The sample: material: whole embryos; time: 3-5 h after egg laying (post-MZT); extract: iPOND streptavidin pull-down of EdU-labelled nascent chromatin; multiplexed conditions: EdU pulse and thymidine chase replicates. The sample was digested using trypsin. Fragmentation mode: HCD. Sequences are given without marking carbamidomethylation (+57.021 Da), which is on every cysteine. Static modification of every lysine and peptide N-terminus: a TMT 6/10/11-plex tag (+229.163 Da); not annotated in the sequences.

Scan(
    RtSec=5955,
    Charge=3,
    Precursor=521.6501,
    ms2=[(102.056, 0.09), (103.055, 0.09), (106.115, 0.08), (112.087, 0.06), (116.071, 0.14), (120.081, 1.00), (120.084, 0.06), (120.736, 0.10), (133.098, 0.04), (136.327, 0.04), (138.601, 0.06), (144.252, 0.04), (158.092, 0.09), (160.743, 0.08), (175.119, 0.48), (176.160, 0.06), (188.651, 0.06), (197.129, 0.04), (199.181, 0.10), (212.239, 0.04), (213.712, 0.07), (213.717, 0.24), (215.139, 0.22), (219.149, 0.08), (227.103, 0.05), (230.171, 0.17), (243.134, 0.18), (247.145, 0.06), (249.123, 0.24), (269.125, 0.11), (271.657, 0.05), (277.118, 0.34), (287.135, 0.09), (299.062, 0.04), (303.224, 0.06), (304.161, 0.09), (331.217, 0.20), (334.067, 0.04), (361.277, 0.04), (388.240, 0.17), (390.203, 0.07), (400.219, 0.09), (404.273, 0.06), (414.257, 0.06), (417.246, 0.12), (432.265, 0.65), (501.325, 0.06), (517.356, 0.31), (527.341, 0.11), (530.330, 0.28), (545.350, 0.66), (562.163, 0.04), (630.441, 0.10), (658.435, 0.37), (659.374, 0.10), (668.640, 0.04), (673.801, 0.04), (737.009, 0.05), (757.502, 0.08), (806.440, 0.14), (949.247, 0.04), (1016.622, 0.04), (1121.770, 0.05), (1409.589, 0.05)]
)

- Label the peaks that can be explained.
  175.119 is y1, 304.161 is y2, 417.246 is y3, 530.330 is y4, 659.374 is y5, 806.440 is y6, 331.217 is b1, 432.265 is b2, 545.350 is b3, 658.435 is b4, 757.502 is b5, 158.092 is y1-NH3, 287.135 is y2-NH3, 400.219 is y3-NH3, 414.257 is b2-H2O, 527.341 is b3-H2O, 303.224 is a1, 404.273 is a2, 517.356 is a3, 630.441 is a4, 197.129 is internal TL-H2O, 215.139 is internal TL, 219.149 is internal VF-CO, 243.134 is internal EI, 247.145 is internal VF, 249.123 is internal FE-CO, 277.118 is internal FE, 390.203 is internal FEI, 102.056 is imm(E), 112.087 is imm(R-NH3), 120.081 is imm(F), 230.171 is cleaved tag

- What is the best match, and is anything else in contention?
  TTLLVFEILER (99%)